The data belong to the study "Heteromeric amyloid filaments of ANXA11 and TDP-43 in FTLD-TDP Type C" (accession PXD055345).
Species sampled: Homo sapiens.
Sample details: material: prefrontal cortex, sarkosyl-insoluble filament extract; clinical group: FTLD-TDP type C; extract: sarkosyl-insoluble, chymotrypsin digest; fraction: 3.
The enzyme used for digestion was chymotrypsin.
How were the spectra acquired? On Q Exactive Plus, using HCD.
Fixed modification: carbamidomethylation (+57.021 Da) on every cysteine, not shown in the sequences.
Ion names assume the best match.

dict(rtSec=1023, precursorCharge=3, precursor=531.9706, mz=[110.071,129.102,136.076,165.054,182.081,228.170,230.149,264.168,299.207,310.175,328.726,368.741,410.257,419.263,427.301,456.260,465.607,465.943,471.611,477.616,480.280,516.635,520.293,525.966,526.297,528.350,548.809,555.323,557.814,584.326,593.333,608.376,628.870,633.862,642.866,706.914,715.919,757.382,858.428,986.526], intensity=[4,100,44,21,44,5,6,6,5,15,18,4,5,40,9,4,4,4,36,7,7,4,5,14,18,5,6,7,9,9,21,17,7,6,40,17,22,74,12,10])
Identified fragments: y1 182.081 | y2 310.175 | y4 480.280 | y5 608.376 | y6 2+ 368.741 | y7 2+ 419.263 | y9 2+ 520.293 | b4 456.260 | b5 555.323 | b7 757.382 | b8 858.428 | b9 986.526 | b10 2+ 557.814 | b11 2+ 593.333 | b12 2+ 642.866 | b13 2+ 706.914 | y7-H2O 2+ 410.257 | b10-H2O 2+ 548.809 | b11-H2O 2+ 584.326 | b12-H2O 2+ 633.862 | p-H2O 3+ 525.966 | p-NH3 3+ 526.297 | int(VK) 228.170 | int(TK) 230.149 | int(KAV) 299.207 | int(KKAV) 427.301 | Y immonium 136.076
Proposed sequence: VERAVSDTKKAVKY (prob. 99%)
Theoretical neutral mass: 1592.8886 Da; Matched intensity: 65%; Observed mass: 1592.890 Da